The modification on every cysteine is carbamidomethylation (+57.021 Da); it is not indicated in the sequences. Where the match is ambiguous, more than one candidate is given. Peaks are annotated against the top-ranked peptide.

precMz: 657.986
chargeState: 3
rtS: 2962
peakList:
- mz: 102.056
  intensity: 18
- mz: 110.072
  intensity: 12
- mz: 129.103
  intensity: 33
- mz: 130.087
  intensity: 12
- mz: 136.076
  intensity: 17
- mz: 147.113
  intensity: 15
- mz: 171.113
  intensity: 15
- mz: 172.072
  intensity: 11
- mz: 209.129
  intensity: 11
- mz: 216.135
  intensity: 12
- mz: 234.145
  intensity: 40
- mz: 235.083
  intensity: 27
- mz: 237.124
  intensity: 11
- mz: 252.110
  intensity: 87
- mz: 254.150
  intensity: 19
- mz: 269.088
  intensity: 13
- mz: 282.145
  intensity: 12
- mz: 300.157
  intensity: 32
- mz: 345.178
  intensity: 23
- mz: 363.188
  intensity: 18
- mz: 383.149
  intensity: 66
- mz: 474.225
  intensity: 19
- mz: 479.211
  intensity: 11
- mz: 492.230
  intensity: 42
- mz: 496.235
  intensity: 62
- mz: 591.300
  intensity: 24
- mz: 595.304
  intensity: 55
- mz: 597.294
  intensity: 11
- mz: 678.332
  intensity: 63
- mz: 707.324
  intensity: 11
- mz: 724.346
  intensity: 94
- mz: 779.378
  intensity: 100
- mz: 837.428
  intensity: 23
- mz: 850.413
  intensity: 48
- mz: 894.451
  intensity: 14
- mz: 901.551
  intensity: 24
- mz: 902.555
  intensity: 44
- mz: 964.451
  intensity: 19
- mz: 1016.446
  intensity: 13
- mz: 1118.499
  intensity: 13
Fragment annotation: y1+ +K 147.113, y2+ +S 234.145, y3+ +E 363.188, y4+ +E 492.230, y5+ +V 591.300, y6+ +S 678.332, y7+ +T 779.378, y8+ +A 850.413, y9+ +N 964.451, b2+ +NH 252.110, b3+ +M 383.149, b4+ +L 496.235, b5+ +V 595.304, b6+ +E 724.346, b7+ +I 837.428, b8+ +G 894.451, b11++ +NNA 597.294, y1-H2O+ 129.103, y1-NH3+ 130.087, y2-H2O+ 216.135, y3-H2O+ 345.178, y4-H2O+ 474.225, y11-NH3+ 1118.499, b2-NH3+ 235.083, b4-NH3+ 479.211, b6-NH3+ 707.324, internal IG 171.113, internal GN 172.072, internal EIG-H2O 282.145, internal EIG 300.157, imm(E) 102.056, imm(H) 110.072
Top hit: NHMLVEIGNNATSVEESK (99%)
Elemental formula: C81H134N24O31S
Theoretical neutral mass: 1970.9368 Da
Intensity explained: 87%
Bonds covered: 16 of 17
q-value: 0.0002
Organism: Clostridioides difficile

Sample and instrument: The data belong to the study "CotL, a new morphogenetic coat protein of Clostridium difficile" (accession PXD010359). Sample species: Clostridioides difficile 630. Experimental condition: strain: 630; material: spores; extract: total spore proteins, urea 8 M. Proteins were cut into peptides with trypsin. Instrument = Q Exactive HF; fragmentation = HCD.